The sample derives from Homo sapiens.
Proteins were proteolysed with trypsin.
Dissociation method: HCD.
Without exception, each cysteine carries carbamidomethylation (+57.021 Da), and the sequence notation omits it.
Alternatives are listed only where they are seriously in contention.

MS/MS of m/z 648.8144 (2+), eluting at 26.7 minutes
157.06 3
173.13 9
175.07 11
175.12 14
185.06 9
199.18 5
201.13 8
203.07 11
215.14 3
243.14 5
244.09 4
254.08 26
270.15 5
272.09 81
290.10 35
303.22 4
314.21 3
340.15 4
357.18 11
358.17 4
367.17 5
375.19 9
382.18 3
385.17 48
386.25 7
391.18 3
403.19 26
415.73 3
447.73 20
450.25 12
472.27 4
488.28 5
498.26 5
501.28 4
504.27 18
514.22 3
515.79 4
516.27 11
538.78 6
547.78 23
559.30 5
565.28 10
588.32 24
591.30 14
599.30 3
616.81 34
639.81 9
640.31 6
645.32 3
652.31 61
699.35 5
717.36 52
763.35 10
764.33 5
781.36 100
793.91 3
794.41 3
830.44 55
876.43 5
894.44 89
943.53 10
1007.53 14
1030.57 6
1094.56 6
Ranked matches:
1. DSSLLESDM(+15.99)KR 99%
Theoretical neutral mass: 1295.6027 Da
Cleavages seen: 10 of 10
Source protein: Nuclear valosin-containing protein-like (NVL, O15381)
Species: Homo sapiens
Precursor neutral mass: 1295.614 Da
Peak labels:
- int. SL-CO, 173.13
- a2, 175.07
- y1, 175.12
- b2-H2O, 185.06
- int. SL, 201.13
- b2, 203.07
- int. LE-CO, 215.14
- int. LE, 243.14
- b3-H2O, 272.09
- b3, 290.10
- y2, 303.22
- int. SLL, 314.21
- a4, 375.19
- y6-H2O 2+, 382.18
- b4-H2O, 385.17
- y3-CH4SO, 386.25
- y6 2+, 391.18
- b4, 403.19
- y7-CH4SO 2+, 415.73
- y7 2+, 447.73
- y3, 450.25
- y8-CH4SO 2+, 472.27
- a5, 488.28
- b5-H2O, 498.26
- y4-CH4SO, 501.28
- y8 2+, 504.27
- y9-CH4SO 2+, 515.79
- b5, 516.27
- y9-H2O 2+, 538.78
- y9 2+, 547.78
- y10-CH4SO 2+, 559.30
- y4, 565.28
- y5-CH4SO, 588.32
- y10 2+, 591.30
- parent-CH4SO 2+, 616.81
- parent-H2O 2+, 639.81
- parent-NH3 2+, 640.31
- b6, 645.32
- y5, 652.31
- y6-CH4SO, 717.36
- y6-H2O, 763.35
- y6-NH3, 764.33
- y6, 781.36
- y7-CH4SO, 830.44
- y7-H2O, 876.43
- y7, 894.44
- y8-CH4SO, 943.53
- y8, 1007.53
- y9, 1094.56